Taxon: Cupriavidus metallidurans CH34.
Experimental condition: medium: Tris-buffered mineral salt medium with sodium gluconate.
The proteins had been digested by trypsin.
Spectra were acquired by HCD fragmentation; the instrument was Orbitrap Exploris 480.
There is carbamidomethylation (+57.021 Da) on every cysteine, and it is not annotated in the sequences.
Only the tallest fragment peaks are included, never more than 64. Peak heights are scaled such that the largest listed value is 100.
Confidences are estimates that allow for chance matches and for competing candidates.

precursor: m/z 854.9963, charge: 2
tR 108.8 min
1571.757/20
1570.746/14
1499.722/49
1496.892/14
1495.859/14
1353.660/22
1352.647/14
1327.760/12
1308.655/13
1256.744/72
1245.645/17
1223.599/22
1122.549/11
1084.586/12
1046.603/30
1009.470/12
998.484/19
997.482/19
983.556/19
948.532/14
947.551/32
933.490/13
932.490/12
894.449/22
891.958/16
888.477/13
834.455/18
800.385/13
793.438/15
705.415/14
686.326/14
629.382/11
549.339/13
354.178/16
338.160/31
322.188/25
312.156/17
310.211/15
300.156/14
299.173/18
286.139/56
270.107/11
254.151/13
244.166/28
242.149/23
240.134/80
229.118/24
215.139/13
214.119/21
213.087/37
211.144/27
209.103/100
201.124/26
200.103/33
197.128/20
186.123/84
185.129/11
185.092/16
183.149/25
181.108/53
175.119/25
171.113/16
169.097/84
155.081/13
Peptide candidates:
  NVPAAPIVIESATVVTK | 90%
Modifications: none | Chemical formula: C77H133N19O24 | Monoisotopic mass: 1707.9771 Da | Precursor error: +0.6 ppm | Cleavages seen: 7 of 16 | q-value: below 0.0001 | Protein: Peptidyl-prolyl cis-trans isomerase (ppiA, Q1LPF7) | Organism: Cupriavidus metallidurans | Precursor neutral mass: 1707.978 Da
Assignments:
705.415  y7
834.455  y8
947.551  y9
1046.603  y10
1256.744  y12
1327.760  y13
1495.859  y15
214.119  b2
186.123  a2